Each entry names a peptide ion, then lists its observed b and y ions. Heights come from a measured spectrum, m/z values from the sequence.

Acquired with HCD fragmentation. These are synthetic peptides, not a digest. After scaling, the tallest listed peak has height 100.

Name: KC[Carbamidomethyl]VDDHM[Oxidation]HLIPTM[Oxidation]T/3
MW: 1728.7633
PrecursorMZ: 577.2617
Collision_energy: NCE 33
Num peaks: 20
120.066 42 y1
267.101 25 y2
289.133 7 b2
368.149 6 y3
378.161 4 b6^2
388.201 2 b3
451.678 3 b7^2
465.201 26 y4
503.228 9 b4
520.208 48 b8^2
576.750 92 b9^2
578.285 1 y5
618.255 9 b5
633.292 100 b10^2
732.342 6 b12^2
755.314 4 b6
902.349 3 b7
1039.408 2 b8
1152.492 3 b9
1265.577 5 b10

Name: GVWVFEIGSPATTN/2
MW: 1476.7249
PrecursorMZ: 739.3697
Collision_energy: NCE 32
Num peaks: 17
133.061 38 y1
157.097 7 b2
234.108 37 y2
335.156 18 y3
343.176 85 b3
442.245 32 b4
503.246 100 y5
589.313 11 b5
590.278 12 y6
647.299 9 y7
718.356 19 b6
760.384 18 y8
831.440 11 b7
888.461 5 b8
889.426 3 y9
975.493 6 b9
1036.495 2 y10

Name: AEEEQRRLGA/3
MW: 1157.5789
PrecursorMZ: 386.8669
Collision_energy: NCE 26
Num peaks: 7
147.076 2 y2
201.087 7 b2
350.714 10 y6^2
415.236 9 y7^2
479.757 100 y8^2
535.273 23 b9^2
544.278 83 y9^2

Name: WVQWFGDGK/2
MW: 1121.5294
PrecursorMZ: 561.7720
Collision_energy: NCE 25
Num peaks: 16
147.113 2 y1
204.134 18 y2
286.155 50 b2
319.161 4 y3
376.183 20 y4
414.214 21 b3
419.198 7 y7^2
468.732 2 y8^2
523.251 24 y5
600.293 3 b4
709.330 45 y6
747.361 2 b5
837.389 100 y7
919.410 2 b7
936.457 22 y8
976.431 2 b8

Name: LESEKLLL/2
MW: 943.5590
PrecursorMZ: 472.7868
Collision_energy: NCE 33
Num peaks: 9
132.102 26 y1
243.134 49 b2
245.186 100 y2
486.365 12 y4
587.304 24 b5
700.388 34 b6
702.440 36 y6
813.472 18 b7
831.482 14 y7

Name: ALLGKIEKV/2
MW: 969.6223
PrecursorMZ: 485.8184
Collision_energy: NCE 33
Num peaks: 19
118.086 12 y1
185.128 88 b2
246.181 23 y2
298.213 7 b3
308.705 2 y5^2
337.216 7 y6^2
355.234 3 b4
375.224 17 y3
393.758 41 y7^2
450.300 17 y8^2
483.329 4 b5
488.308 18 y4
596.413 8 b6
616.403 10 y5
673.424 82 y6
725.456 9 b7
786.508 100 y7
853.551 2 b8
899.592 3 y8

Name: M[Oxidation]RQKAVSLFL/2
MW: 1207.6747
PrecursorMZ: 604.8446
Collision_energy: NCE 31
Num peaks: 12
132.102 6 y1
279.170 100 y2
304.144 9 b2
365.705 9 b6^2
409.221 17 b7^2
465.763 40 b8^2
539.297 36 b9^2
560.297 14 b4
631.334 18 b5
730.403 59 b6
817.435 21 b7
930.519 57 b8

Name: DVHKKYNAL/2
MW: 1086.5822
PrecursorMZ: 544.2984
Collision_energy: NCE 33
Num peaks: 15
132.102 16 y1
203.139 22 y2
215.103 4 b2
352.162 39 b3
437.251 100 y7^2
443.233 12 b7^2
478.751 38 b8^2
480.257 16 b4
486.785 22 y8^2
608.352 32 b5
736.435 51 y6
771.415 9 b6
873.494 27 y7
885.458 10 b7
956.495 5 b8

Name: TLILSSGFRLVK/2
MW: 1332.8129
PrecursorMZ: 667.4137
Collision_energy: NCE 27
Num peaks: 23
147.113 19 y1
215.139 100 b2
246.181 7 y2
328.223 67 b3
359.265 3 y3
441.307 11 b4
447.264 4 y8^2
488.285 6 b9^2
503.806 25 y9^2
515.366 4 y4
528.339 4 b5
544.827 6 b10^2
560.348 73 y10^2
616.890 8 y11^2
662.435 5 y5
719.456 20 y6
806.488 38 y7
893.520 96 y8
975.562 4 b9
1006.604 79 y9
1088.646 8 b10
1119.688 32 y10
1187.715 19 b11

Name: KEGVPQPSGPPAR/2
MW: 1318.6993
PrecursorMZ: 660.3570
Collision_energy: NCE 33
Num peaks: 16
175.119 5 y1
258.145 13 b2
315.166 2 b3
341.188 1 y7^2
414.235 17 b4
440.262 3 y4
453.743 5 y9^2
497.283 2 y5
584.315 1 y6
639.346 4 b6
681.368 27 y7
809.426 4 y8
906.479 100 y9
1005.548 2 y10
1062.569 10 y11
1191.612 6 y12